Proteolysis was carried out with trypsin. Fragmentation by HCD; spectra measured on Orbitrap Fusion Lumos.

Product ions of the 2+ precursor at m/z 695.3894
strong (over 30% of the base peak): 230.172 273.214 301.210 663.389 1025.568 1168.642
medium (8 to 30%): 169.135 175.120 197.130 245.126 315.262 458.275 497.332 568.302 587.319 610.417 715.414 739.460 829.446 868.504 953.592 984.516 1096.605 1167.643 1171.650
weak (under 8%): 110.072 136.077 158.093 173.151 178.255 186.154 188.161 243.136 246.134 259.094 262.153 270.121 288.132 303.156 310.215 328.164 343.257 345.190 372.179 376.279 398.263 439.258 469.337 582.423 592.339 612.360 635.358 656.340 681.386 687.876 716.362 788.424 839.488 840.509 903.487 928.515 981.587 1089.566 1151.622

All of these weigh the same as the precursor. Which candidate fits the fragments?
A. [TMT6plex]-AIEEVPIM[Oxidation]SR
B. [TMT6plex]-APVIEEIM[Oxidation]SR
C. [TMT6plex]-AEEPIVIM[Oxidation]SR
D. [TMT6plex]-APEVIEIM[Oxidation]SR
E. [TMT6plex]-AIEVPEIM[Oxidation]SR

B: [TMT6plex]-APVIEEIM[Oxidation]SR. Totals of matched b and y ions: 6 for A, 10 for B, 7 for C, 8 for D and 7 for E.

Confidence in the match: near certain
Fragment ions:
* 663.389 = p-CH4SO²⁺
* 230.172 = tag ion
* 1025.568 = y9-CH4SO
* 301.210 = b1
* 273.214 = a1
* 868.504 = b6
* 175.120 = y1
* 739.460 = b5
* 497.332 = b3
* 610.417 = b4
* 953.592 = a7
* 458.275 = y4-CH4SO
* 568.302 = PVIEE internal
* 587.319 = y5-CH4SO
* 829.446 = y7-CH4SO
* 245.126 = y2-NH3
* 262.153 = y2
* 469.337 = a3
* 840.509 = a6
* 439.258 = PVIE internal
* 928.515 = y8-CH4SO
* 981.587 = b7
* 716.362 = y6-CH4SO
* 372.179 = IEE internal
* 1089.566 = y9
* 158.093 = y1-NH3
* 310.215 = PVI internal
* 681.386 = PVIEEI internal
* 582.423 = a4
* 345.190 = y3-CH4SO
* 398.263 = b2